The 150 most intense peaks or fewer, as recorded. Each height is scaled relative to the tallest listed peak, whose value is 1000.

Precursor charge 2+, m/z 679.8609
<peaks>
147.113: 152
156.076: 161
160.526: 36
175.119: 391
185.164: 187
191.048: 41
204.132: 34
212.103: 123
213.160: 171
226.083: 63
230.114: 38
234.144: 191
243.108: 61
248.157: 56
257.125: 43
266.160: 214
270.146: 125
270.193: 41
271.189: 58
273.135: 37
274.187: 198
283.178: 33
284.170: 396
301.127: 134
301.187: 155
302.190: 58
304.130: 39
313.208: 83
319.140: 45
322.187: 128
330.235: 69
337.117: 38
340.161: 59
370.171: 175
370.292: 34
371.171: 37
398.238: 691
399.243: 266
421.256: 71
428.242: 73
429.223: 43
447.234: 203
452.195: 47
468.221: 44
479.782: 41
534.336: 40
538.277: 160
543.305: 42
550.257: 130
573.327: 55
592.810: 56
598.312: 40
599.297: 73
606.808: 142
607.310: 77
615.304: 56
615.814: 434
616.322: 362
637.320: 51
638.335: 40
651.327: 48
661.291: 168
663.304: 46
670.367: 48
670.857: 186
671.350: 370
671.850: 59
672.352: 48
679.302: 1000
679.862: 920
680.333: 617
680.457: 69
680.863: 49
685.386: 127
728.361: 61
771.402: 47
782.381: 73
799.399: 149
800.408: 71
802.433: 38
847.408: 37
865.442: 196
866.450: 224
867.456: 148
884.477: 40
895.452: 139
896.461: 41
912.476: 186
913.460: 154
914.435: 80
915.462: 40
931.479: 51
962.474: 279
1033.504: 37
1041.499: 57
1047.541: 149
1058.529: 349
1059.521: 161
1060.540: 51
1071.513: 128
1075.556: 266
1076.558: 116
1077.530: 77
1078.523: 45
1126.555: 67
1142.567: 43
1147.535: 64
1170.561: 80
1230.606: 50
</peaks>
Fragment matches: 147.113 y1 +K, 284.170 y2 +H, 447.234 y3 +Y, 802.433 y6 +ELI, 931.479 y7 +E, 313.208 b2 +RR, 428.242 b3 +D, 799.399 b6 +EEL, 912.476 b7 +I, 1075.556 b8 +Y, 538.277 b8²⁺, 606.808 b9²⁺ +H, 266.160 y2-H2O, 429.223 y3-H2O, 913.460 y7-H2O, 592.810 y9-H2O²⁺, 782.381 b6-NH3, 895.452 b7-NH3, 1058.529 b8-NH3, 771.402 a6, 670.857 precursor-H2O²⁺, 671.350 precursor-NH3²⁺, 679.862 precursor²⁺, 607.310 b9²⁺ M+1, 671.850 precursor-NH3²⁺ M+1, 672.352 precursor-NH3²⁺ M+2, 800.408 b6 M+1, 896.461 b7-NH3 M+1, 1076.558 b8 M+1
Top hit: RRDEELIYHK
Confidence in the match: 99%
Other possibilities: nothing close
Elemental formula: C59H95N19O18
Theoretical neutral mass: 1357.7102 Da
Intensity explained: 33%
Source protein: Endothelin-converting enzyme 1 (ECE1, P42892)
Location: 324-333
Precursor neutral mass: 1357.707 Da
Order taken from the database: E5-L6

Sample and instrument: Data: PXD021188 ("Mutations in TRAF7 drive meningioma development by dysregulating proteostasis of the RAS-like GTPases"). Taxonomy: Homo sapiens. Experimental condition: material: primary meningeal cells; extract: tryptic digest, total proteome. Proteins were proteolysed with trypsin. Acquisition was done on Q Exactive HF.